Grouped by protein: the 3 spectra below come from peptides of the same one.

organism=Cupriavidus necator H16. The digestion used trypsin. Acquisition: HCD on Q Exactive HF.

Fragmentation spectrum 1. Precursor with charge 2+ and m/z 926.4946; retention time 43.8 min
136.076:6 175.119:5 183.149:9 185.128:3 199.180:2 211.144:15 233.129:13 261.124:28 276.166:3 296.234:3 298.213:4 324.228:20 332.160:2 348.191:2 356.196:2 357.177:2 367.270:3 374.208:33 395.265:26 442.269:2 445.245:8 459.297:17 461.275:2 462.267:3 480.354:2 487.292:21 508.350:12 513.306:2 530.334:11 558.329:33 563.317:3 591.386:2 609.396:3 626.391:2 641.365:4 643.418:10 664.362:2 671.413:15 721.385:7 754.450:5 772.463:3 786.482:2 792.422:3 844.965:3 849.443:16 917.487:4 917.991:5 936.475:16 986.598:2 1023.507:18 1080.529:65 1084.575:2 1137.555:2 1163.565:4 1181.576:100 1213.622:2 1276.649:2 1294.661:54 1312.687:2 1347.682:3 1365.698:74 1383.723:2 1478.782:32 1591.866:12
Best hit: YPIIAITGSSGAGTTSVTR [secure]
Fragment ions:
- 136.08: imm. Y
- 175.12: y1
- 183.15: internal PI-28
- 185.13: internal IA
- 211.14: internal PI
- 233.13: a2
- 261.12: b2
- 276.17: y2
- 298.21: internal IIA
- 324.23: internal PII
- 356.20: b3-18
- 374.21: b3
- 395.27: internal PIIA
- 445.25: y4-17
- 459.30: a4
- 462.27: y4
- 487.29: b4
- 508.35: internal PIIAI
- 530.33: a5
- 558.33: b5
- 563.32: y5
- 609.40: internal PIIAIT
- 643.42: a6
- 664.36: y6
- 671.41: b6
- 721.39: y7
- 754.45: b7-18
- 772.46: b7
- 792.42: y8
- 844.97: y18^2
- 849.44: y9
- 917.49: p-18^2
- 917.99: p-18^2 isotope
- 936.48: y10
- 1023.51: y11
- 1080.53: y12
- 1163.57: y13-18
- 1181.58: y13
- 1276.65: y14-18
- 1294.66: y14
- 1347.68: y15-18
- 1365.70: y15
- 1478.78: y16
- 1591.87: y17

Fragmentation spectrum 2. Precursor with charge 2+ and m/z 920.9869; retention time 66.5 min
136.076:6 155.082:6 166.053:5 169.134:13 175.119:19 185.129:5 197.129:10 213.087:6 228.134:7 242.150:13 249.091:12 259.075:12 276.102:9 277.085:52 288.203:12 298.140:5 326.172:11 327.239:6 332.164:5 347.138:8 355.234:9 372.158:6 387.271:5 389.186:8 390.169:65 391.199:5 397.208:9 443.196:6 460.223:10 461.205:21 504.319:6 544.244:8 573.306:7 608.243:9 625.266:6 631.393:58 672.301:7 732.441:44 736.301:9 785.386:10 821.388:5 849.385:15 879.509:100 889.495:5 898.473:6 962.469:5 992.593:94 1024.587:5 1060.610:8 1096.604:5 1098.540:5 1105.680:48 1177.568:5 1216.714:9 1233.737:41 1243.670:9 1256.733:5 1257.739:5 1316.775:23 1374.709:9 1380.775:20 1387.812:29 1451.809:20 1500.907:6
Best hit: M[+15.9949]ELAM[+15.9949]QLIFTPFVLR [secure]
Fragment ions:
- 175.12: y1
- 185.13: internal LA
- 213.09: b2-64
- 242.15: internal QL
- 249.09: a2
- 259.08: b2-18
- 276.10: internal M[+15.9949]Q
- 277.09: b2
- 288.20: y2
- 326.17: b3-64
- 332.16: internal LAM[+15.9949]
- 347.14: internal AM[+15.9949]Q
- 355.23: internal QLI
- 372.16: b3-18
- 387.27: y3
- 389.19: internal M[+15.9949]QL
- 390.17: b3
- 397.21: b4-64
- 443.20: b4-18
- 460.22: internal LAM[+15.9949]Q
- 461.21: b4
- 544.24: b5-64
- 608.24: b5
- 631.39: y5
- 672.30: b6-64
- 732.44: y6
- 736.30: b6
- 785.39: b7-64
- 821.39: a7
- 849.39: b7
- 879.51: y7
- 898.47: b8-64
- 962.47: b8
- 992.59: y8
- 1105.68: y9
- 1216.71: y10-17
- 1233.74: y10
- 1316.78: y11-64
- 1380.78: y11
- 1387.81: y12-64
- 1451.81: y12

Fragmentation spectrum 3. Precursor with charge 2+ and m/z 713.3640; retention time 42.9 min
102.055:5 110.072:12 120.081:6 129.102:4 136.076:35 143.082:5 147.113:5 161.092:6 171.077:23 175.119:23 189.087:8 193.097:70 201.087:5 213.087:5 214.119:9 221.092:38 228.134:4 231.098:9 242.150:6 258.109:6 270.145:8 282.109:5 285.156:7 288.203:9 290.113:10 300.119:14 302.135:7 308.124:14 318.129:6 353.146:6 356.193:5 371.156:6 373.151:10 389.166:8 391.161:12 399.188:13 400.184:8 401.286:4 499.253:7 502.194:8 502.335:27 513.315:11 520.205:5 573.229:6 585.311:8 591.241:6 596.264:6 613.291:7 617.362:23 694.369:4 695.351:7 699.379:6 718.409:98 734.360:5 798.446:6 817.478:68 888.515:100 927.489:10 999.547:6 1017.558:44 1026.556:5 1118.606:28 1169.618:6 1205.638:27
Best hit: GYSTEAVTDTILR [secure]
Fragment ions:
- 102.06: imm. E
- 136.08: imm. Y
- 161.09: internal ST-28
- 171.08: internal ST-18
- 175.12: y1
- 189.09: internal ST
- 193.10: a2
- 201.09: internal EA
- 213.09: internal TE-18
- 221.09: b2
- 231.10: internal TE
- 288.20: y2
- 290.11: b3-18
- 300.12: internal STE-18
- 302.14: internal TEA
- 308.12: b3
- 318.13: internal STE
- 389.17: internal STEA
- 391.16: b4-18
- 401.29: y3
- 502.34: y4
- 520.21: b5-18
- 591.24: b6-18
- 617.36: y5
- 718.41: y6
- 817.48: y7
- 888.52: y8
- 999.55: y9-18
- 1017.56: y9
- 1118.61: y10
- 1205.64: y11

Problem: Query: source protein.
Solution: Phosphoribulokinase, plasmid (cfxP, P19924).

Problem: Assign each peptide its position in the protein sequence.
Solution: YPIIAITGSSGAGTTSVTR (5-23), GYSTEAVTDTILR (174-186), MELAMQLIFTPFVLR (268-282).

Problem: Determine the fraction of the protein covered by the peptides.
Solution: Of 292 residues, they cover 47 (16%).